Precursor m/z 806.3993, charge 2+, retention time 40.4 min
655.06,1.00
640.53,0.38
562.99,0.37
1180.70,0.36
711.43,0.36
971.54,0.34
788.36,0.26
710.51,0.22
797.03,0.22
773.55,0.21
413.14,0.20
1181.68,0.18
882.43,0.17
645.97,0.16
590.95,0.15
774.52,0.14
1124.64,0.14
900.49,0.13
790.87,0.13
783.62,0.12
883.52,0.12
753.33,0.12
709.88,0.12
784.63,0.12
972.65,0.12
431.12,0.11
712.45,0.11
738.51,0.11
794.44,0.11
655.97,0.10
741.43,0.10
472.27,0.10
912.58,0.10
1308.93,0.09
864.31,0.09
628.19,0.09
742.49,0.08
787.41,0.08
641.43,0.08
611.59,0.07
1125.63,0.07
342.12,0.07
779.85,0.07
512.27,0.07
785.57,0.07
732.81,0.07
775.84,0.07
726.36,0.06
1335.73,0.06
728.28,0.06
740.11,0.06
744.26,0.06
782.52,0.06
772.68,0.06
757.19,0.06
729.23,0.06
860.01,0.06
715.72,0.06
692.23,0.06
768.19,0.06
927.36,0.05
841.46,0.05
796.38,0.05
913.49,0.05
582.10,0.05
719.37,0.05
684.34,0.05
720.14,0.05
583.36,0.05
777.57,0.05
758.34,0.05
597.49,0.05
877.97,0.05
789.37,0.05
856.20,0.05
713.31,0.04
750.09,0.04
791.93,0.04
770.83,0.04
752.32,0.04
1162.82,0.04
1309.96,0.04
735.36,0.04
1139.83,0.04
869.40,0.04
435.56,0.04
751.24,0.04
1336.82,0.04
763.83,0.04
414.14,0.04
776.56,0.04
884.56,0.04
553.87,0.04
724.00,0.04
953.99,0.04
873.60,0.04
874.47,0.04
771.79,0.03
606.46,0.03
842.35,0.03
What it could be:
  [Carbamyl]-SETAPAETAAPAPVEK | 80%
  none of these | 20%
Peak assignments: 472.27 = y4, 640.53 = y6, 711.43 = y7, 782.52 = y8, 1180.70 = y12, 590.95 = y12^2+, 741.43 = y15^2+, 1335.73 = y14-NH3, 641.43 = y6 13C, 712.45 = y7 13C, 1181.68 = y12 13C

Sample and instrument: Source species: Mus musculus. Soleus muscle proteins, apparently split into soluble and insoluble fractions, tryptic digestion, LC-MS/MS data-dependent acquisition on LTQ Orbitrap Elite; Mascot search against UniProt, 1% FDR; label-free quantification in Progenesis. Protease for the digest: trypsin. Peptides were fragmented with CID and the spectra were recorded on LTQ Orbitrap Elite. Fragment tolerance: 0.5 m/z.